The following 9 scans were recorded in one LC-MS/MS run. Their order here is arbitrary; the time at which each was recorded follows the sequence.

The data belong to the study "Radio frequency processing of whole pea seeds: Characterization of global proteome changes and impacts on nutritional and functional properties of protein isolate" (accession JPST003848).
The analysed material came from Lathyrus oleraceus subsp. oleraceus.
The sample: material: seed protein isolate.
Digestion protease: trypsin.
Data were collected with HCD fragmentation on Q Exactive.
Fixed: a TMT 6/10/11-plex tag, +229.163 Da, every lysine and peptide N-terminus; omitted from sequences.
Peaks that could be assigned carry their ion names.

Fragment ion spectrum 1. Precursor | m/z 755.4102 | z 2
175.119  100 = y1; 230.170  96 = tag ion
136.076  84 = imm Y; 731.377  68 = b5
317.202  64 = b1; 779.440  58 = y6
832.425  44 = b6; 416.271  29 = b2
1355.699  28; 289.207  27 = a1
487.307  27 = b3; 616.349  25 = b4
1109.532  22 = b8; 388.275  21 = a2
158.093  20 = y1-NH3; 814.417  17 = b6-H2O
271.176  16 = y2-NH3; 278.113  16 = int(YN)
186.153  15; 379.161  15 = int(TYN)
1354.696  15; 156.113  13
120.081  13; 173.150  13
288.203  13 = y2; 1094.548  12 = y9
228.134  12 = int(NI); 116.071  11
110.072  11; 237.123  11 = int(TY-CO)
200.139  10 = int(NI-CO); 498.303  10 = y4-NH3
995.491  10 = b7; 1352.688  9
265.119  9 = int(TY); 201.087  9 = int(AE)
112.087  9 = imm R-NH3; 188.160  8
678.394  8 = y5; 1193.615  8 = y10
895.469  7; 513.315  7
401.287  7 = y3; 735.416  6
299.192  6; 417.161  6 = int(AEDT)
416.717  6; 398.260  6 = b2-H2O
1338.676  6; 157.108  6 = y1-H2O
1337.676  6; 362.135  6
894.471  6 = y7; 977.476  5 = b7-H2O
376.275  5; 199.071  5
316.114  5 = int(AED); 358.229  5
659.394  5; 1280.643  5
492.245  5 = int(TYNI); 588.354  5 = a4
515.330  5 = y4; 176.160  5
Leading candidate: SVAEDTYNILR (confidence 99%)
Retention time: 52.3 min

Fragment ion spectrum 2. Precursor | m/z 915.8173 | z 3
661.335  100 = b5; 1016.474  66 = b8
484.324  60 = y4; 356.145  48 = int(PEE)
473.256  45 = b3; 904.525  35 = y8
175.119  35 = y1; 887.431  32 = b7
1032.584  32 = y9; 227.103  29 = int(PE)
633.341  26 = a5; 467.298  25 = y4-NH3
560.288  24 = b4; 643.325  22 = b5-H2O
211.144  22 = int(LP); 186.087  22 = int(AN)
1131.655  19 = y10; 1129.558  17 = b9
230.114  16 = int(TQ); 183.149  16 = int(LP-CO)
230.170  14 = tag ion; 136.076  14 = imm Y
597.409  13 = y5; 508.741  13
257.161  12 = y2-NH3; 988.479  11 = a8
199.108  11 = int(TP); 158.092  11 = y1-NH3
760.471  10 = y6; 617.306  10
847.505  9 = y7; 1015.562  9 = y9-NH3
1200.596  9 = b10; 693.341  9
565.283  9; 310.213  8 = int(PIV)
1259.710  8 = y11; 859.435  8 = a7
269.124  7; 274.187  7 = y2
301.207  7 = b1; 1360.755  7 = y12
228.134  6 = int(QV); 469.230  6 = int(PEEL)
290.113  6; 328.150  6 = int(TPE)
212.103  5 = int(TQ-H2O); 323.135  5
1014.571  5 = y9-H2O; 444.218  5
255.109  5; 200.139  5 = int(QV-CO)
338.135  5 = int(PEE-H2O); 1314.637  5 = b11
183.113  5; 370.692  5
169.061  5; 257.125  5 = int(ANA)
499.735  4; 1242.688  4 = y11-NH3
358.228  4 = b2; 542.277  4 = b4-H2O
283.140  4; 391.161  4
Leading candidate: AGDSTPEELANATQVQGSYLPIVR (confidence 99%)
Retention time: 69.9 min

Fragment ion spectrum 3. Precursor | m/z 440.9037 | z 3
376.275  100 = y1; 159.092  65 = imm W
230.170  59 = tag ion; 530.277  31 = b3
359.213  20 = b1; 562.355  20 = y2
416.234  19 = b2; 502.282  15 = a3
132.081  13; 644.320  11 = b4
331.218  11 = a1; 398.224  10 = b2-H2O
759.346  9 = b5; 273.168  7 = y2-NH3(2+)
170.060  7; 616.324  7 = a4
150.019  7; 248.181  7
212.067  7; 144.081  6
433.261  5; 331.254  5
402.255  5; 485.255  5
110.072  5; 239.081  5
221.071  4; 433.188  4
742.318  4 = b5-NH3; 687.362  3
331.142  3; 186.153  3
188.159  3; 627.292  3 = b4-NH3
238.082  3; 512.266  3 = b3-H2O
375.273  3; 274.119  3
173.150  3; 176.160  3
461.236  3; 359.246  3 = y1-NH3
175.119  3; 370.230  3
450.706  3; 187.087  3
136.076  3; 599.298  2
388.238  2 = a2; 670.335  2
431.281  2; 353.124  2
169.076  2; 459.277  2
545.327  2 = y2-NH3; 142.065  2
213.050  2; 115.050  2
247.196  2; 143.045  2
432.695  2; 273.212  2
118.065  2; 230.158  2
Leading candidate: EGNNDWK (confidence 99%)
Retention time: 32.8 min

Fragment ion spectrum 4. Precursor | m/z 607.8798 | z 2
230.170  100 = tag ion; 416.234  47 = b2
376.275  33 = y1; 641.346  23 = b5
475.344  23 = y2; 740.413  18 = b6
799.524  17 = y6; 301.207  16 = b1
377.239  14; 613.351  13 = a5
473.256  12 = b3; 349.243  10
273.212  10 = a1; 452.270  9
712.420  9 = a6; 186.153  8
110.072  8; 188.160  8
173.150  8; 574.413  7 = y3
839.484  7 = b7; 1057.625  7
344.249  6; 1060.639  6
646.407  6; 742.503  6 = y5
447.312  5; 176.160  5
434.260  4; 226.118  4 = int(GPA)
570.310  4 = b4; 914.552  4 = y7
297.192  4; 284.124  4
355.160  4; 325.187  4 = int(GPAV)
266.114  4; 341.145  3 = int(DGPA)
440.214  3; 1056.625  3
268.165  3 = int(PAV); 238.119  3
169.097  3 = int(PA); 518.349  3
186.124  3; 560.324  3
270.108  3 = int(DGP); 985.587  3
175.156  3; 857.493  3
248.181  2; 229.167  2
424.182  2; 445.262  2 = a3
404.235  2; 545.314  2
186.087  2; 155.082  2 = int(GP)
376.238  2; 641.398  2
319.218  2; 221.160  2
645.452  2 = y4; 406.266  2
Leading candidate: ADGPAVVK (confidence 99%)
Retention time: 36.5 min

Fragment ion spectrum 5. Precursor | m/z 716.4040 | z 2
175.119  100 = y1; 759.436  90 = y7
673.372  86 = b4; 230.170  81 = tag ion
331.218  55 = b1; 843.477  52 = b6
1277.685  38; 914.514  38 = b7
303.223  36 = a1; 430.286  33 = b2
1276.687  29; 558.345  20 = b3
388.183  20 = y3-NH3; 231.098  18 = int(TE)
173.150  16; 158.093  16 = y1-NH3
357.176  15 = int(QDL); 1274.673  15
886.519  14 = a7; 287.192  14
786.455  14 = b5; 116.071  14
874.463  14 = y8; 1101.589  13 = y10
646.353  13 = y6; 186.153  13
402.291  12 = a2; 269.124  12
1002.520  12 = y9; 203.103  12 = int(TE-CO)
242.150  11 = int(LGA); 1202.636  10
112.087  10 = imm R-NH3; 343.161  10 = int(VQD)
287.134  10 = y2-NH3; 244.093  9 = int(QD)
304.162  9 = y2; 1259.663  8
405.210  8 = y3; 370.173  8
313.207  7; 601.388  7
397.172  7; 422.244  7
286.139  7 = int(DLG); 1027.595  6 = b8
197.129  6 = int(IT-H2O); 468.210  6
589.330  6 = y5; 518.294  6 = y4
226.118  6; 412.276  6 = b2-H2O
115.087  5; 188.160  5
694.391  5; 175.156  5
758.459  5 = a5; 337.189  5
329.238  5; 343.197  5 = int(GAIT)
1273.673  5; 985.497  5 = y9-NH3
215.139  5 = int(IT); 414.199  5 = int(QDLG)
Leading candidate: TVQDLGAITER (confidence 99%)
Retention time: 47.9 min

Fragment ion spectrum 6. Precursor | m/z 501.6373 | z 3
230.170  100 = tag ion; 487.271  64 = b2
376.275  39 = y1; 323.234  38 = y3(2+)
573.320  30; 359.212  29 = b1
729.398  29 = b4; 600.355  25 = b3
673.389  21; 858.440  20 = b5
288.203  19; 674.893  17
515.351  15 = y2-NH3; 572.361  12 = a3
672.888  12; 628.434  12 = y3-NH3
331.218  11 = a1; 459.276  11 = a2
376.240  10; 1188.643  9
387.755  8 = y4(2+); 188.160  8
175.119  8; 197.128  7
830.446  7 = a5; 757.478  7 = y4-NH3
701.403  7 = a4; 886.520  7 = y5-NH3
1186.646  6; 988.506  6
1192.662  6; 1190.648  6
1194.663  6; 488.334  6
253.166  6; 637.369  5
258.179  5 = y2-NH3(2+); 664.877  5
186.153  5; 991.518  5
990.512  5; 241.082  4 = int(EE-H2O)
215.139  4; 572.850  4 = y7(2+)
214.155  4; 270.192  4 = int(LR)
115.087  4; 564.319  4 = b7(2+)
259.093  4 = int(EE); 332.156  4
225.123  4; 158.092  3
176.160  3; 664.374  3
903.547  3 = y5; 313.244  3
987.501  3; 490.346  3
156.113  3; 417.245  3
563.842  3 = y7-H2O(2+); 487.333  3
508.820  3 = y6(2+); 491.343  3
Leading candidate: EQIEELRK (confidence 99%)
Retention time: 36.1 min

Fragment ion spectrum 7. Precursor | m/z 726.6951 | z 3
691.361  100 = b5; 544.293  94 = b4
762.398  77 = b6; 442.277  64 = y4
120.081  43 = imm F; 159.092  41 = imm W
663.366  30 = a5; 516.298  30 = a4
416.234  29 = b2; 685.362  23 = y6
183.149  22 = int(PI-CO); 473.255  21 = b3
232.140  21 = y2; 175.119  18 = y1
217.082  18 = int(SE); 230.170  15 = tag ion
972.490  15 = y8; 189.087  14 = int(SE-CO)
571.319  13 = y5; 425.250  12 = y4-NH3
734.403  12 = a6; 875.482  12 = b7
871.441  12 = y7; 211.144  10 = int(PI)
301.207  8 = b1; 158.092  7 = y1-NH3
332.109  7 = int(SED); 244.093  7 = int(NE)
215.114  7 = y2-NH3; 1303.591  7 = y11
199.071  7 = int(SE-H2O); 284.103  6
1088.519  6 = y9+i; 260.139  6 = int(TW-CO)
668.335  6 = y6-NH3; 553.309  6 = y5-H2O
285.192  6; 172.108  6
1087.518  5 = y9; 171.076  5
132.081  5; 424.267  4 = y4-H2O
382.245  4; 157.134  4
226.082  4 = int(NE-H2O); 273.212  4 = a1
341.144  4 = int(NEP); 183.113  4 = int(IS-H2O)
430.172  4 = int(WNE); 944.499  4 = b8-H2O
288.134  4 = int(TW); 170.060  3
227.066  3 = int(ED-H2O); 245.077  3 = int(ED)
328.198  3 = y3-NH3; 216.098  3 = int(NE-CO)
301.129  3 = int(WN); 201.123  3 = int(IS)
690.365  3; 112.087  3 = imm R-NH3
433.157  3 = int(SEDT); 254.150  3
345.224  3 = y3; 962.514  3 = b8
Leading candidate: ADGAFAISEDTWNEPIGR (confidence 99%)
Retention time: 66.5 min

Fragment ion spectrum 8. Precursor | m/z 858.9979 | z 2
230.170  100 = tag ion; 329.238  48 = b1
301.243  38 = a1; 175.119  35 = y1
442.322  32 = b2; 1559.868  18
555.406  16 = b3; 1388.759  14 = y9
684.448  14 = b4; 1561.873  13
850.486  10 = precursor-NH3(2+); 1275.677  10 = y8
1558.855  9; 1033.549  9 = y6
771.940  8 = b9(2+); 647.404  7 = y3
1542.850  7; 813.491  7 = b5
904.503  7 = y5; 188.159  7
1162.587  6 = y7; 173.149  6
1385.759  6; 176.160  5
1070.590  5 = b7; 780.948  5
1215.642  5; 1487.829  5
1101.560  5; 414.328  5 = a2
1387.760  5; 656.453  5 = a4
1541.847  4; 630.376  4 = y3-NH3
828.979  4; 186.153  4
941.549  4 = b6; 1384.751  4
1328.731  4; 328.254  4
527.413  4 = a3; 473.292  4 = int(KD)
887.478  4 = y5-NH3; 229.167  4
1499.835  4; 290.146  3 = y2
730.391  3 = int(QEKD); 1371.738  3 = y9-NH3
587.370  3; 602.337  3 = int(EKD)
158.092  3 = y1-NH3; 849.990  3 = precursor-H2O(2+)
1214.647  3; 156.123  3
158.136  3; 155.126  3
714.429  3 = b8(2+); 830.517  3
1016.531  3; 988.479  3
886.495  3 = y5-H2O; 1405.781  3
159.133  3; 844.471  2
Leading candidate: VLLEEQEKDR (confidence 99%)
Retention time: 39.3 min

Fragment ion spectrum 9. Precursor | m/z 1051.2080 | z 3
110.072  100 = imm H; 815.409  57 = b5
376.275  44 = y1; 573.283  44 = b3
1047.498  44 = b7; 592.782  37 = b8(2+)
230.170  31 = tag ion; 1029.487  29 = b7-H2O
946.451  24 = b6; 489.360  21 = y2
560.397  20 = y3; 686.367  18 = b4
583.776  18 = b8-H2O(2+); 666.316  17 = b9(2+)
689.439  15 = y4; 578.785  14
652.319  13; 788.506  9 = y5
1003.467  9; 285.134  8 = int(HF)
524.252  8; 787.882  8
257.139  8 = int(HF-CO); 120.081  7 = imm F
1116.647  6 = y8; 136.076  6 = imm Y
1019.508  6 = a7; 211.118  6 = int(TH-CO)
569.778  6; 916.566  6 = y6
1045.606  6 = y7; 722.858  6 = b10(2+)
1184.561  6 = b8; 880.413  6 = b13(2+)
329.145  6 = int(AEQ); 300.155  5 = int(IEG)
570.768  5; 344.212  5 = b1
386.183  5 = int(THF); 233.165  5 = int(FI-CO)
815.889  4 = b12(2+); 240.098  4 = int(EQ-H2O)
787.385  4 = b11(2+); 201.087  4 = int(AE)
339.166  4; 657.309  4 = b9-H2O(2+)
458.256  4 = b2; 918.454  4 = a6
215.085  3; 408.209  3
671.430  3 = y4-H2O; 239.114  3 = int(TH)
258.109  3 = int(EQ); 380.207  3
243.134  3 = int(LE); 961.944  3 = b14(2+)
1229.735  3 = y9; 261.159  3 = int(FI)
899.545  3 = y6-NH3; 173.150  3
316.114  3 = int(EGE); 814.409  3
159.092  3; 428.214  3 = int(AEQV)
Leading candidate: NNDLEMTHFIEGEYLAEQVEAIK (confidence 99%)
Retention time: 79.8 min